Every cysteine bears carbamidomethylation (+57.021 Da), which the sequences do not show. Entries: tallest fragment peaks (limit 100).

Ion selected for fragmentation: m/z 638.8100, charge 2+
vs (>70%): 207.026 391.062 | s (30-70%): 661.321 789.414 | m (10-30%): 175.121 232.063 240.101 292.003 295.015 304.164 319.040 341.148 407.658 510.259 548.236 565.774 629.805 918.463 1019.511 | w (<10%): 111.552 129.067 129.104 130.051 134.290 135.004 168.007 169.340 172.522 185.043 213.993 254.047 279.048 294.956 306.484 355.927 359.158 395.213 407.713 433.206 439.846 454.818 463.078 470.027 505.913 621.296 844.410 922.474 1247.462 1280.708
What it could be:
* [Acetyl]-SQTEKLDEER - 0.99
Organism: Homo sapiens; Observed mass: 1275.605 Da; Residues the ladder does not order: none
Marked peaks: 175.12: y1 +R | 304.16: y2 +E | 433.21: y3 +E | 548.24: y4 +D | 661.32: y5 +L | 789.41: y6 +K | 395.21: y6 2+ | 918.46: y7 +E | 1019.51: y8 +T | 510.26: y8 2+ | 130.05: b1 +[Acetyl]-S | 359.16: b3 +QT | 844.41: b7 | 565.77: y9-NH3 2+ | 240.10: b2-H2O | 341.15: b3-H2O | 629.81: prec-H2O 2+

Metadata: The biological material was derived from Homo sapiens. Protease: trypsin. Precursors were fragmented using HCD.